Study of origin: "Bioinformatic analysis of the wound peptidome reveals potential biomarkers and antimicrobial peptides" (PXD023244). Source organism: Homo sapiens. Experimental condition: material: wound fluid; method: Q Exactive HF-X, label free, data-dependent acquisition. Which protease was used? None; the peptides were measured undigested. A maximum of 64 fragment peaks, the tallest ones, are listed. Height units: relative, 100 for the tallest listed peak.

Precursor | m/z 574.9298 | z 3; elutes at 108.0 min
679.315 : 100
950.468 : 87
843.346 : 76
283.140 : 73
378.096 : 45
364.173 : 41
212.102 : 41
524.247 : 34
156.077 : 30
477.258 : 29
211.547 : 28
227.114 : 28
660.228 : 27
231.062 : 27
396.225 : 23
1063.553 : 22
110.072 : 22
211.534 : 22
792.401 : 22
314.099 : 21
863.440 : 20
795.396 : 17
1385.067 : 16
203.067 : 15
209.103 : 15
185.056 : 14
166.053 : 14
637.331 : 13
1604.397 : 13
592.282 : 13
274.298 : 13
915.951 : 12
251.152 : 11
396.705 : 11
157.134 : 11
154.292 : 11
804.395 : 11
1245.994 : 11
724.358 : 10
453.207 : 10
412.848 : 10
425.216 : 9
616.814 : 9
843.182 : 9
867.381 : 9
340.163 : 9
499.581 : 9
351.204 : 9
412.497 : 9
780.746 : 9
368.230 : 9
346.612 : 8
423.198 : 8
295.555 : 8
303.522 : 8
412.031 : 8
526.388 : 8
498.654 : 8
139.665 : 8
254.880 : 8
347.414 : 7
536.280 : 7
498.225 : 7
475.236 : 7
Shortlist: {"DDM(+15.99)PNALSALSDLHAH": "99%"}
Mods: oxidation on M3
Molecular formula: C71H111N21O27S
Bond coverage: 12 of 15
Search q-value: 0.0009
Protein: Hemoglobin subunit alpha (HBA1, P69905)
Neutral mass: 1721.768 Da
Marked peaks:
* 156.077 = y1
* 227.114 = y2
* 364.173 = y3
* 477.258 = y4
* 592.282 = y5
* 679.315 = y6
* 340.163 = y6^2+
* 792.401 = y7
* 396.705 = y7^2+
* 863.440 = y8
* 950.468 = y9
* 1063.553 = y10
* 231.062 = b2
* 378.096 = b3
* 660.228 = b6
* 209.103 = y2-H2O
* 314.099 = b3-CH4SO
* 867.381 = b9-CH4SO
* 203.067 = a2
* 212.102 = internal PN
* 251.152 = internal LH
* 283.140 = internal PNA
* 396.225 = internal PNAL
* 453.207 = internal SDLH
* 110.072 = H immonium